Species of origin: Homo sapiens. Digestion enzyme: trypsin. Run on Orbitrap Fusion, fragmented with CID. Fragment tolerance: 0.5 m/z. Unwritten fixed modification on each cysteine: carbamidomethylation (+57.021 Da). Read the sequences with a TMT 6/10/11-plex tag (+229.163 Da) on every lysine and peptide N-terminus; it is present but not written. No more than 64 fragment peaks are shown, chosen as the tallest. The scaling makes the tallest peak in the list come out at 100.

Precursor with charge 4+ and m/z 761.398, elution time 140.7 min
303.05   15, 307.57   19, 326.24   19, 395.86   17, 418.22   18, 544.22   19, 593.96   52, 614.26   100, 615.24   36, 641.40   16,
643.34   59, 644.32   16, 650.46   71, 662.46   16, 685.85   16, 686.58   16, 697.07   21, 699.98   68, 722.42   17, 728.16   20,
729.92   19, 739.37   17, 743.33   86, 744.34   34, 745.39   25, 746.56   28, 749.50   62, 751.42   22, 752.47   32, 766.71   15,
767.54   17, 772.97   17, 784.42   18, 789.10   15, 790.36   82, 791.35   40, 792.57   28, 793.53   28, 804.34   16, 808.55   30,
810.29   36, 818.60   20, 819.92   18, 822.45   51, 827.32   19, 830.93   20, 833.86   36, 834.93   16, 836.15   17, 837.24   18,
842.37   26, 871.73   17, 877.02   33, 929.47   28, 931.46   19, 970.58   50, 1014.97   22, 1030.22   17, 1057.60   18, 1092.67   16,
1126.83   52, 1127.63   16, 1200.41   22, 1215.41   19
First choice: DQAVFPQNGLVVSSVDVQSVEPVDQR with an M+1 precursor
Estimated probability: 90%
Mods: only the fixed ones; Monoisotopic mass: 3040.5668 Da; Taxon: Homo sapiens
Assignments:
  614.26 y_5
  743.33 y_6
  790.36 b_5
  643.34 b_4
  1126.83 y_21++
  822.45 y_15++
  791.35 b_5 isotope
  615.24 y_5 isotope
  744.34 y_6 isotope
  877.02 b_15-H2O++
  929.47 y_8
  842.37 y_7
  1200.41 y_22++
  544.22 b_3
  307.57 y_5++
  418.22 y_3
  772.97 y_14++
  644.32 b_4 isotope
  685.85 y_12++
  303.05 y_2